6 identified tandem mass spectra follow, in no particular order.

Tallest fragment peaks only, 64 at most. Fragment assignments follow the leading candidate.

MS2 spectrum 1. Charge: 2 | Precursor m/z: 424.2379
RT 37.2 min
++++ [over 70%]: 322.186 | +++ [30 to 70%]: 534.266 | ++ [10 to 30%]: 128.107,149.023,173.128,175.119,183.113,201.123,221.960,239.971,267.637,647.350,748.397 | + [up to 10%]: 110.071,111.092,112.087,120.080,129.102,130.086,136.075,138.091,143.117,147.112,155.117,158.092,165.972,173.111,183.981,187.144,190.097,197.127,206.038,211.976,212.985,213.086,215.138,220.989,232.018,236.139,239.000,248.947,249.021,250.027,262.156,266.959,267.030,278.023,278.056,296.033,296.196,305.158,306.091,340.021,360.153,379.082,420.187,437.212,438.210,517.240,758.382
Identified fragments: 175.119: y1 +R; 322.186: y2 +F; 437.212: y3 +D; 534.266: y4 +P; 267.637: y4++; 647.350: y5 +L; 748.397: y6 +T; 201.123: b2 +VT; 158.092: y1-NH3; 305.158: y2-NH3; 420.187: y3-NH3; 517.240: y4-NH3; 183.113: b2-H2O; 296.196: b3-H2O; 173.128: a2; 187.144: internal TL-CO; 197.127: internal TL-H2O; 213.086: internal PD; 215.138: internal TL; 360.153: internal PDF; 112.087: imm R-NH3; 120.080: imm F
Candidate: VTLPDFR
Assignment confidence: 99%
Other contenders: none
Calculated monoisotopic mass: 846.4600 Da | Backbone bonds with an ion: 6 of 6 | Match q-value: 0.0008

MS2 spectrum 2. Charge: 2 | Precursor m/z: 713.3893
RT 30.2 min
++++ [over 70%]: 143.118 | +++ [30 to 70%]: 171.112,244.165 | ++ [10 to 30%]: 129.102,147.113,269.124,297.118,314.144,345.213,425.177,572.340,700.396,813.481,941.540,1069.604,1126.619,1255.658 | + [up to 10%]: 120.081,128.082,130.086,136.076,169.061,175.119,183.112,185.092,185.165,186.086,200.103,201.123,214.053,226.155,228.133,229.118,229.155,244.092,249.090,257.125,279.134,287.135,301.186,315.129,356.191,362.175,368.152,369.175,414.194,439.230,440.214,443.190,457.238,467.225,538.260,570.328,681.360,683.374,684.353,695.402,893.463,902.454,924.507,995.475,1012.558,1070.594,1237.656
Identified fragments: 147.113: y1 +K; 244.165: y2 +P; 345.213: y3 +T; 572.340: y5 +NL; 700.396: y6 +Q; 813.481: y7 +L; 941.540: y8 +Q; 1069.604: y10 +GA; 1126.619: y11 +G; 1255.658: y12 +E; 171.112: b2 +AV; 414.194: b5 +EGG; 129.102: y1-H2O; 130.086: y1-NH3; 226.155: y2-H2O; 683.374: y6-NH3; 924.507: y8-NH3; 1237.656: y12-H2O; 467.225: b6-H2O; 143.118: a2; 186.086: internal GGA; 200.103: internal AQ; 201.123: internal VE-CO; 228.133: internal NL; 229.118: internal VE; 244.092: internal EGG; 257.125: internal GAQ; 314.144: internal GGAQ; 315.129: internal EGGA; 356.191: internal LQN; 457.238: internal QNLT
Candidate: AVEGGAQLQNLTPK
Assignment confidence: 99%
Other contenders: none
Calculated monoisotopic mass: 1424.7623 Da | Backbone bonds with an ion: 11 of 13 | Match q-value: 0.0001

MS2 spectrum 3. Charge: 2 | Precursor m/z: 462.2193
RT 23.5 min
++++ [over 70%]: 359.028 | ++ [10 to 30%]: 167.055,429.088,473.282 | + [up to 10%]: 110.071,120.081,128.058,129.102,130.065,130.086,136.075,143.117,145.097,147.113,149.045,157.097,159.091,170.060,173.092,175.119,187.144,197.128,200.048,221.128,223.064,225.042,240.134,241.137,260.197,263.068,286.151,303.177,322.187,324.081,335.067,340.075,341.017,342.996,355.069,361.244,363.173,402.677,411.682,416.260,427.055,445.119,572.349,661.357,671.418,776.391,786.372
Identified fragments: 147.113: y1 +K; 260.197: y2 +L; 361.244: y3 +T; 661.357: y5 +NW; 776.391: y6 +D; 263.068: b2 +M(ox)D; 129.102: y1-H2O; 130.086: y1-NH3; 159.091: imm W
Candidate: M(ox)DNWTLK
Assignment confidence: 90%
Other contenders: none
Calculated monoisotopic mass: 922.4219 Da | Backbone bonds with an ion: 5 of 6 | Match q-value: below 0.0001

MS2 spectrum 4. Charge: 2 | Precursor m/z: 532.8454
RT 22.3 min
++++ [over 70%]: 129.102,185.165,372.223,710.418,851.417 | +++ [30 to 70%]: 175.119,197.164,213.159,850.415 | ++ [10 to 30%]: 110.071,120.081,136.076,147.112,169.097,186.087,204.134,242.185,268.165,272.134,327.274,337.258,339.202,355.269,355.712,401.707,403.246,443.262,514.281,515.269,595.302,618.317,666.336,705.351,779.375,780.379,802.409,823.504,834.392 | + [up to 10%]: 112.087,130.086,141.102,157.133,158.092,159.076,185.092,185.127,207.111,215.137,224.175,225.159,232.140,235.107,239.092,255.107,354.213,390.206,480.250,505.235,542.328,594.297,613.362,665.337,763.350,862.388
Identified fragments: 147.112: y1 +K; 204.134: y2 +G; 372.223: y4 +PA; 443.262: y5 +A; 542.328: y6 +V; 613.362: y7 +A; 710.418: y8 +P; 355.712: y8++; 823.504: y9 +I; 242.185: b2 +KL; 355.269: b3 +I; 129.102: y1-H2O; 130.086: y1-NH3; 354.213: y4-H2O; 224.175: b2-H2O; 225.159: b2-NH3; 337.258: b3-H2O; 327.274: a3; 268.165: internal PAV; 339.202: internal PAVA
Candidate: KLIPAVAPAGK
Assignment confidence: 99%
Other contenders: none
Calculated monoisotopic mass: 1063.6754 Da | Backbone bonds with an ion: 8 of 10 | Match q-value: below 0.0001

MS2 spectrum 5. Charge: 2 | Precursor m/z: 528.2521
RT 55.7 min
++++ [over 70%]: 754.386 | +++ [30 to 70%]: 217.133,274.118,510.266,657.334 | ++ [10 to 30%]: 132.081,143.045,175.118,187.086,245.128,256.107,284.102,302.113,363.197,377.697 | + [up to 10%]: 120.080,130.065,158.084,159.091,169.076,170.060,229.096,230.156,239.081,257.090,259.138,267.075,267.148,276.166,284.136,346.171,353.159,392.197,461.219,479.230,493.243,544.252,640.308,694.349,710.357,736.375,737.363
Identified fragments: 175.118: y1 +R; 276.166: y2 +T; 363.197: y3 +S; 510.266: y4 +F; 657.334: y5 +F; 754.386: y6 +P; 377.697: y6++; 302.113: b2 +DW; 259.138: y2-NH3; 346.171: y3-NH3; 493.243: y4-NH3; 640.308: y5-NH3; 736.375: y6-H2O; 737.363: y6-NH3; 284.102: b2-H2O; 274.118: a2; 217.133: internal PF-CO; 245.128: internal PF; 284.136: internal WP; 392.197: internal PFF; 479.230: internal PFFS; 120.080: imm F; 159.091: imm W
Candidate: DWPFFSTR
Assignment confidence: 99%
Other contenders: none
Calculated monoisotopic mass: 1054.4872 Da | Backbone bonds with an ion: 6 of 7 | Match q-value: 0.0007

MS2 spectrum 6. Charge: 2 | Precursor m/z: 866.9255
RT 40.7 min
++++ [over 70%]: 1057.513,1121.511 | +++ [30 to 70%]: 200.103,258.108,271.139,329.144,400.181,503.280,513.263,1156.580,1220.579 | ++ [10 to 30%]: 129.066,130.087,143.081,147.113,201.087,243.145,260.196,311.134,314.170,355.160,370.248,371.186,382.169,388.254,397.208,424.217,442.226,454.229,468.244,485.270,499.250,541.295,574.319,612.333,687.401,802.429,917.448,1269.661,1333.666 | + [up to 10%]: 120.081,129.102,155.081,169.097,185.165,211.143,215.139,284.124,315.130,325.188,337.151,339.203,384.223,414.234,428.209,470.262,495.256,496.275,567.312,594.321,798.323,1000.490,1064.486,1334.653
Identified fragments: 147.113: y1 +K; 260.196: y2 +I; 388.254: y3 +Q; 503.280: y4 +D; 574.319: y5 +A; 687.401: y6 +L; 802.429: y7 +D; 917.448: y8 +D; 1064.486: y9 +M(ox); 1121.511: y10 +G; 1220.579: y11 +V; 1333.666: y12 +L; 143.081: b2 +AA; 200.103: b3 +G; 271.139: b4 +A; 400.181: b5 +E; 513.263: b6 +L; 612.333: b7 +V; 129.102: y1-H2O; 130.087: y1-NH3; 485.270: y4-H2O; 1000.490: y9-CH4SO; 1057.513: y10-CH4SO; 1156.580: y11-CH4SO; 1269.661: y12-CH4SO; 382.169: b5-H2O; 495.256: b6-H2O; 594.321: b7-H2O; 243.145: a4; 129.066: internal AG; 201.087: internal AE; 258.108: internal GAE; 314.170: internal AEL; 315.130: internal ADQ; 329.144: internal AGAE; 428.209: internal LADQ
Candidate: AAGAELVGM(ox)DDLADQIK
Assignment confidence: 99%
Other contenders: none
Calculated monoisotopic mass: 1731.8349 Da | Backbone bonds with an ion: 15 of 16 | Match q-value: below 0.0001

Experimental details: Protein cleavage by trypsin. Acquisition details: instrument Q Exactive, fragmentation HCD.